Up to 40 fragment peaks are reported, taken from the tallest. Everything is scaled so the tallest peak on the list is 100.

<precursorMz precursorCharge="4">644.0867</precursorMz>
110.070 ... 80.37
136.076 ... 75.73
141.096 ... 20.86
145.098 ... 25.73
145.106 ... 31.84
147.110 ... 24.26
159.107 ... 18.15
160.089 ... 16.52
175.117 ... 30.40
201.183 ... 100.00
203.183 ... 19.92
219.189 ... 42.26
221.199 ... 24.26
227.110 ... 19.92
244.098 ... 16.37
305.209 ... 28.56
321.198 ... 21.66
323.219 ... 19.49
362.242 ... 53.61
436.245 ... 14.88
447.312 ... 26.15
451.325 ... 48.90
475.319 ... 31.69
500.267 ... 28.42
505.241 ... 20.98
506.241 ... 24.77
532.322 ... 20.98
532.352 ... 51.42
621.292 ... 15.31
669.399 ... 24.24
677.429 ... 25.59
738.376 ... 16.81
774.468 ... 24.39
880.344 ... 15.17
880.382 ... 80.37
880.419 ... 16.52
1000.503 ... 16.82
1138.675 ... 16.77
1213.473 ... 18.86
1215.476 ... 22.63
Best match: (itraq8)-GIGHSDQVYK(itraq8)PYDENSR
Confidence in the match: strong
Modifications: an iTRAQ 8-plex tag on the N-terminus and an iTRAQ 8-plex tag on K10
Chemical formula: C98[13C]14H173N31[15N]2O36
Bond coverage: 7 of 16
Neutral mass: 2572.318 Da
Residues whose order the peaks leave open: G1-I2, G3-H4, S5-Q7, Y9-K10, P11-D13, E14-S16
Peak identities:
110.070 ... 80.37 immonium H
136.076 ... 75.73 immonium Y
141.096 ... 20.86 ?
145.098 ... 25.73 ?
145.106 ... 31.84 ?
147.110 ... 24.26 ?
159.107 ... 18.15 ?
160.089 ... 16.52 ?
175.117 ... 30.40 y1
201.183 ... 100.00 ?
203.183 ... 19.92 ?
219.189 ... 42.26 ?
221.199 ... 24.26 ?
227.110 ... 19.92 ?
244.098 ... 16.37 ?
305.209 ... 28.56 ?
321.198 ... 21.66 ?
323.219 ... 19.49 ?
362.242 ... 53.61 ?
436.245 ... 14.88 ?
447.312 ... 26.15 ?
451.325 ... 48.90 ?
475.319 ... 31.69 b2
500.267 ... 28.42 b7^2+
505.241 ... 20.98 y4
506.241 ... 24.77 ?
532.322 ... 20.98 ?
532.352 ... 51.42 ?
621.292 ... 15.31 ?
669.399 ... 24.24 b4
677.429 ... 25.59 ?
738.376 ... 16.81 y9^2+
774.468 ... 24.39 ?
880.344 ... 15.17 ?
880.382 ... 80.37 y7
880.419 ... 16.52 ?
1000.503 ... 16.82 ?
1138.675 ... 16.77 ?
1213.473 ... 18.86 ?
1215.476 ... 22.63 ?

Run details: Organism: Arachis hypogaea. iTRAQ-labelled peptides pooled, fractionated by high-pH (pH 9.8) reversed-phase HPLC on a Prominence system, fractions analysed on a TripleTOF 5600. Experimental condition: run type: fraction series; material: shell; extract: high-pH reversed-phase peptide fraction; itraq channels: mixed treatment conditions. Digested with trypsin. The peptides were measured on TripleTOF 5600.